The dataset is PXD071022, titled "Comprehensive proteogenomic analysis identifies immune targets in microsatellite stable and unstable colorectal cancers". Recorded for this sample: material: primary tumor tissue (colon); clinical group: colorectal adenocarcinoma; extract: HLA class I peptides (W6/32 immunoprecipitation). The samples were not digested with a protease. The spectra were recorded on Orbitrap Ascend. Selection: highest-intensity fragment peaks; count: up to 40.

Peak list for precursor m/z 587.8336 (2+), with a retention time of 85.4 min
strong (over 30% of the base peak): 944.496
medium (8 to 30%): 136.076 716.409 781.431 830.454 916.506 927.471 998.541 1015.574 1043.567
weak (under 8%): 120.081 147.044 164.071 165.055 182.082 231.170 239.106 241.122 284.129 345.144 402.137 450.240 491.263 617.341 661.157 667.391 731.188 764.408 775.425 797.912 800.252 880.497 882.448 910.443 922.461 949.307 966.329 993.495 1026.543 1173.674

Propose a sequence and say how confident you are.
YPRISVNNVL
Certainty: very high, 99%
Also possible: none found

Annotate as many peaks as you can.
y2 = 231.170; b5 = 617.341; b6 = 716.409; b7 = 830.454; b8 = 944.496; b9 = 1043.567; b8-NH3 = 927.471; b9-NH3 = 1026.543; a8 = 916.506; a9 = 1015.574; internal-PRISVN = 667.391; imm Y = 136.076